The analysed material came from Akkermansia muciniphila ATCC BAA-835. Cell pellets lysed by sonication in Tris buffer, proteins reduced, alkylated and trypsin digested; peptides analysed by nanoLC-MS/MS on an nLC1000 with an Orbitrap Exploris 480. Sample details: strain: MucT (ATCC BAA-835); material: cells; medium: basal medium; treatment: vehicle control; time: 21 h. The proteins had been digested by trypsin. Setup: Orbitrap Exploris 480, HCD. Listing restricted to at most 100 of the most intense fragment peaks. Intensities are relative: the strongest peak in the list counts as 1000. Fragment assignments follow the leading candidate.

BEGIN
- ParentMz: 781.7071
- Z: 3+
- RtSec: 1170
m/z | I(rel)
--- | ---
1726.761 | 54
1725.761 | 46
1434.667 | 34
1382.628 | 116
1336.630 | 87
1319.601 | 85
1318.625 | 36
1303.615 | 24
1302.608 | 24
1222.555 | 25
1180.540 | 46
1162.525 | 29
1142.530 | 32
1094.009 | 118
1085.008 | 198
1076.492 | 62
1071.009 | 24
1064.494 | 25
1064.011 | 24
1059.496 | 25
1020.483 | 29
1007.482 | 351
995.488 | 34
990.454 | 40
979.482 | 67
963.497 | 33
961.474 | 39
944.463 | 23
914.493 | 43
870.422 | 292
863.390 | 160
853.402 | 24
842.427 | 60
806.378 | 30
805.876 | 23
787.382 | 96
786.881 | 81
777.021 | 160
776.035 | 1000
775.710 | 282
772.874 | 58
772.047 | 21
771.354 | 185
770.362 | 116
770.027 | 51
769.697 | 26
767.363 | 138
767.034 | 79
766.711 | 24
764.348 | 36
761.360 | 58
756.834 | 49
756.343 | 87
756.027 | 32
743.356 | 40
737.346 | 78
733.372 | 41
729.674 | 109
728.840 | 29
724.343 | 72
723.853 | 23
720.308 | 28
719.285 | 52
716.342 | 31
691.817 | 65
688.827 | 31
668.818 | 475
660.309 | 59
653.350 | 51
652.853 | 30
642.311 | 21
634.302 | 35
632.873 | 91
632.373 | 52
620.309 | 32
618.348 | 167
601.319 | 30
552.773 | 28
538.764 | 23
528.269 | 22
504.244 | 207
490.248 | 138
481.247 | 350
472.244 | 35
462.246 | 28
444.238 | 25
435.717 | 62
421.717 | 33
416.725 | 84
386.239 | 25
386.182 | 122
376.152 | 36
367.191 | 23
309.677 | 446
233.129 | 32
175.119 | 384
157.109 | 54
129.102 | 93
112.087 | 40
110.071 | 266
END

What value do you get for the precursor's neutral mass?
Take the m/z, subtract 1.00728, multiply what remains by 3, and you get 2342.099 Da.

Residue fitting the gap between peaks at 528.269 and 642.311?
Taking the difference yields 114.042, in agreement with asparagine (N), residue mass 114.043.

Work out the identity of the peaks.
| m/z | ion |
|---|---|
| 110.071 | immonium H |
| 112.087 | immonium R-NH3 |
| 157.109 | y1-H2O |
| 175.119 | y1 |
| 309.677 | y4 2+ |
| 367.191 | y5 2+ |
| 376.152 | internal PYD |
| 386.182 | b6 2+ |
| 416.725 | y6 2+ |
| 435.717 | b7 2+ |
| 444.238 | internal WTR |
| 472.244 | y7-H2O 2+ |
| 481.247 | y7 2+ |
| 504.244 | b8 2+ |
| 528.269 | b4 |
| 538.764 | y8 2+ |
| 552.773 | b9 2+ |
| 601.319 | y4-NH3 |
| 618.348 | y4 |
| 634.302 | b10 2+ |
| 642.311 | b5 |
| 660.309 | y10-NH3 2+ |
| 668.818 | y10 2+ |
| 691.817 | b11 2+ |
| 716.342 | y5-NH3 |
| 719.285 | internal PYDEVD |
| 728.840 | y11-NH3 2+ |
| 729.674 | y17 3+ |
| 733.372 | y5 |
| 737.346 | y11 2+ |
| 743.356 | a6 |
| 756.343 | b12 2+ |
| 771.354 | b6 |
| 775.710 | prec-H2O 3+ |
| 776.035 | prec-NH3 3+ |
| 786.881 | y12 2+ |
| 787.382 | y12 2+ isotope |
| 805.876 | b13 2+ |
| 806.378 | b13 2+ isotope |
| 842.427 | a7 |
| 853.402 | b7-NH3 |
| 863.390 | b14 2+ |
| 870.422 | b7 |
| 944.463 | y7-NH3 |
| 979.482 | a8 |
| 990.454 | b8-NH3 |
| 1007.482 | b8 |
| 1059.496 | y8-NH3 |
| 1085.008 | b17 2+ |
| 1094.009 | y17 2+ |
| 1222.555 | y9-NH3 |
| 1318.625 | y10-H2O |
| 1319.601 | y10-NH3 |
| 1336.630 | y10 |
| 1382.628 | b11 |
| 1725.761 | b14 |
| 1726.761 | b14 isotope |

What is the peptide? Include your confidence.
RFSHNEVHPYDEVDWTRR
Confidence in the match: 99%
Other candidates: -